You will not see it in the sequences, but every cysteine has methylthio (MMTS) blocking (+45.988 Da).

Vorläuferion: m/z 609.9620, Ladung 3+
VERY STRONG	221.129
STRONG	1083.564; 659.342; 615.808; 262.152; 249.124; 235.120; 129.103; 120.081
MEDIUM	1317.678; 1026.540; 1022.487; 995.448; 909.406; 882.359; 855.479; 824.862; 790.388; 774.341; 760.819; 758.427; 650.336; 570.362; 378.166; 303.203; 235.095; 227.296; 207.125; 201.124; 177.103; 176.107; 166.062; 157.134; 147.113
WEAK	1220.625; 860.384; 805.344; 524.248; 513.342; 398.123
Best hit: TFCIPHGGGGPGMGPIGVK (99%)
Precursor mass error: +0.6 ppm
Peaks accounted for:
- y1, 147.113
- y3, 303.203
- y5, 513.342
- y6, 570.362
- y8, 758.427
- y9, 855.479
- y12, 1026.540
- y13, 1083.564
- y14, 1220.625
- y15, 1317.678
- y15++, 659.342
- y17++, 790.388
- b2, 249.124
- b3, 398.123
- y1-H2O, 129.103
- a2, 221.129
- internal PH-CO, 207.125
- internal PH, 235.120
- Imm-F, 120.081

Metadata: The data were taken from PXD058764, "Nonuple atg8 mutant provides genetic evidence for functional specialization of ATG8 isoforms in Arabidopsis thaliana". Sample organism: Arabidopsis thaliana. Proteolytic enzyme: trypsin. Recorded with HCD fragmentation (instrument: Orbitrap Exploris 480).